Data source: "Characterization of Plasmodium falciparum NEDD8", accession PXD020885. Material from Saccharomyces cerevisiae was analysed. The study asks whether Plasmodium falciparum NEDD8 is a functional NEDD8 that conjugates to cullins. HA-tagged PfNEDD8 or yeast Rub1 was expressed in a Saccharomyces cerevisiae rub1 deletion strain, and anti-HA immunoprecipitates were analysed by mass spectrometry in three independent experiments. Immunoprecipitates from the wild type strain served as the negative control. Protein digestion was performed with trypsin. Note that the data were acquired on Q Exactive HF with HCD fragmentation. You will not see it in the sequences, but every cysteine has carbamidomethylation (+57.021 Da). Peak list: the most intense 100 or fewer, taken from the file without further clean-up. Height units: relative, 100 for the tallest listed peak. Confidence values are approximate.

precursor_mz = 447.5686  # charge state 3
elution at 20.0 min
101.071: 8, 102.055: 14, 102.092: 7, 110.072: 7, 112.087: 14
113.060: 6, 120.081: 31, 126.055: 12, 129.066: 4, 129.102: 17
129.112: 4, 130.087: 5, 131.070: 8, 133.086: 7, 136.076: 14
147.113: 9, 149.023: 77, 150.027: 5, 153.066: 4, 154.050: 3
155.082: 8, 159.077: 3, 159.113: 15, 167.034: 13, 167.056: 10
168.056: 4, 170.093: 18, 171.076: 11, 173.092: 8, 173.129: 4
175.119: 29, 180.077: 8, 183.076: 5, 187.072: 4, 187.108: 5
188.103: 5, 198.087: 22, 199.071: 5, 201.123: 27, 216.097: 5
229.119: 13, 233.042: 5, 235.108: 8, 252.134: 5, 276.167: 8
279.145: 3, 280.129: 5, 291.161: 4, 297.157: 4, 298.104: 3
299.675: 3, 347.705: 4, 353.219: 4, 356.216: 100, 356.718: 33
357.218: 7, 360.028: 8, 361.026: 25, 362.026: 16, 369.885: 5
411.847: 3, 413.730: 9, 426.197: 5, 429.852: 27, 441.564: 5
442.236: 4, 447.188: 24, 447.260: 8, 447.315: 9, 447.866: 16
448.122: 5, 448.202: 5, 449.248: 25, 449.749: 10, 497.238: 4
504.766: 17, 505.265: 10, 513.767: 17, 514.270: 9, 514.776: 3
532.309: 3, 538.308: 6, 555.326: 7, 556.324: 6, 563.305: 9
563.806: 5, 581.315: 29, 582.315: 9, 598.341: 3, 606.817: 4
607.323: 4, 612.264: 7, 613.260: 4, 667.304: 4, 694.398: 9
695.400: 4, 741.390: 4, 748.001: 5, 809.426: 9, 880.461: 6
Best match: QSVEADIN(-nh3)GLRR 0.70
Neutral mass: 1339.684 Da
What each peak is: y1 = 175.119; y5 = 598.341; y5^2+ = 299.675; y6^2+ = 356.216; y7^2+ = 413.730; y8^2+ = 449.248; y9^2+ = 513.767; y10^2+ = 563.305; y11^2+ = 606.817; b2 = 216.097; y5-17 = 581.315; y5-17^2+ = 291.161; y6-17 = 694.398; y6-17^2+ = 347.705; y7-17 = 809.426; y8-17 = 880.461; y9-18^2+ = 504.766; b2-18 = 198.087; b2-17 = 199.071; b3-18 = 297.157; b4-18 = 426.197; b5-18 = 497.238; b6-18 = 612.264; a1 = 101.071; a2 = 188.103; p-18^3+ = 441.564; immonium E = 102.055; immonium R-17 = 112.087; immonium R = 129.112; y6^2+ M+1 = 356.718; y6^2+ M+2 = 357.218; y8^2+ M+1 = 449.749; y9-18^2+ M+1 = 505.265; y9^2+ M+1 = 514.270; y9^2+ M+2 = 514.776; y10^2+ M+1 = 563.806; y5-17 M+1 = 582.315; y11^2+ M+1 = 607.323; y6-17 M+1 = 695.400